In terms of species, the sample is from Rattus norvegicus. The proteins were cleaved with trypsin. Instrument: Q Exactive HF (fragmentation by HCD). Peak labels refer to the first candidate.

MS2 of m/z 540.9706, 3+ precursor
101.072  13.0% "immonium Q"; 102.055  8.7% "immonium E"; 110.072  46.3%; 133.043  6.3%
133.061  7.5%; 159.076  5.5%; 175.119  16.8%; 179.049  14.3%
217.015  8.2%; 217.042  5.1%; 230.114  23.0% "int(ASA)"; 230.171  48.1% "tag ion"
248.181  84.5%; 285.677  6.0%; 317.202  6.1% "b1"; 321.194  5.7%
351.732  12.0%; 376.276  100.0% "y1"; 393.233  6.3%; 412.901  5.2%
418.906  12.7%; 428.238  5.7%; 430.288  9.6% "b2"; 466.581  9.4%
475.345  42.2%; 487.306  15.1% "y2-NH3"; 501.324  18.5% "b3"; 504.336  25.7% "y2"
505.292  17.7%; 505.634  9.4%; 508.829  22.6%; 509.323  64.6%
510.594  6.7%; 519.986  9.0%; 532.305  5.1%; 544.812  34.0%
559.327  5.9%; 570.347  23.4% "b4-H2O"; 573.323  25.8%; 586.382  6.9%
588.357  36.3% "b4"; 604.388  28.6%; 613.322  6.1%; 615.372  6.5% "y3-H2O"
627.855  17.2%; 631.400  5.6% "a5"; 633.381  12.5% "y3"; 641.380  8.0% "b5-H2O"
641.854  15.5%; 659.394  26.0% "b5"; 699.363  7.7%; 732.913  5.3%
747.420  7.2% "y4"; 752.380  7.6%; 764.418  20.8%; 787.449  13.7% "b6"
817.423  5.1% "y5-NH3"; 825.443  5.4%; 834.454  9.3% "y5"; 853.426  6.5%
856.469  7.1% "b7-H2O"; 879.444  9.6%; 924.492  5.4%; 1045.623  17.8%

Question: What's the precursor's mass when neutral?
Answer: Neutral mass: 1619.890 Da; formula: (m/z − 1.00728) × 3.

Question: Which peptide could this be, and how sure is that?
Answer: [TMT6plex]-SLASAQSNEQK[TMT6plex], probability 99%

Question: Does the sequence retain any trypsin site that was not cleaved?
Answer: No site was missed.